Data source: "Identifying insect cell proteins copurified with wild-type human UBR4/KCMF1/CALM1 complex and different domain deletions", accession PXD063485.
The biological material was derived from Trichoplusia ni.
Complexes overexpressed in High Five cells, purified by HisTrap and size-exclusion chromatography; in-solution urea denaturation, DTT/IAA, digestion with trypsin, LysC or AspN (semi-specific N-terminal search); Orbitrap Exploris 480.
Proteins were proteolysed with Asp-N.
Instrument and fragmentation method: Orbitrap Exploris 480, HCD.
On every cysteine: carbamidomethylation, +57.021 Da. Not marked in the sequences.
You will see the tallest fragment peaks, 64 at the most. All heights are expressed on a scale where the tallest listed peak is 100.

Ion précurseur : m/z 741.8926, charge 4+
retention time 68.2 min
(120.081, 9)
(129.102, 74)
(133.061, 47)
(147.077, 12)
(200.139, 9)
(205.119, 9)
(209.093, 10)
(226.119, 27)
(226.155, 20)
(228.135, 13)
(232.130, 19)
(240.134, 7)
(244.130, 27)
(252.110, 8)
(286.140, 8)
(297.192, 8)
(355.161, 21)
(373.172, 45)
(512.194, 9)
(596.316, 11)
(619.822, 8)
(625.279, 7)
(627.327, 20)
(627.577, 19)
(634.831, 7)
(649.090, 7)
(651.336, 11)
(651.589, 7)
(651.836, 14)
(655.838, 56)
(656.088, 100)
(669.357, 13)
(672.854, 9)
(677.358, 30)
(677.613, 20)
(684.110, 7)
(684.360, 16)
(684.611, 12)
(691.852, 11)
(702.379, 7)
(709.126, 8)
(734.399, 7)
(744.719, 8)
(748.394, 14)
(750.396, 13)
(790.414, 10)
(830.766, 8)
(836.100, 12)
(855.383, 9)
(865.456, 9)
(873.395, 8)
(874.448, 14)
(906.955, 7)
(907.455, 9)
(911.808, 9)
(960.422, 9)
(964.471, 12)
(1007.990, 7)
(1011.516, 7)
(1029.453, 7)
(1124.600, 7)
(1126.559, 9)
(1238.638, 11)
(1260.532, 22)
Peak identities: 133.061 [y1]; 226.119 [b2-H2O]; 232.130 [y2]; 244.130 [b2]; 297.192 [internal-PKA]; 355.161 [b3-H2O]; 373.172 [b3]; 596.316 [y5]; 634.831 [b12++]; 669.357 [b6]; 691.852 [b13++]; 748.394 [b14++]; 790.414 [b22+++]; 836.100 [b23+++]; 906.955 [b17++]; 907.455 [b17++ 13C]; 911.808 [b25+++]; 964.471 [b18++]; 1007.990 [b19++]
Best hit: DKEPKAPDKSATNISTEDSKLIHNLVN - probable
Mods: none
Chemical formula: C126H210N36O46
Theoretical neutral mass: 2963.5200 Da
Share of listed intensity explained: 31%
Cleavages seen: 13 of 26
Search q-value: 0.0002
Residues whose order the peaks leave open: D1-K2, P4-A6, P7-T12, S15-E17, K20-I22, N24-L25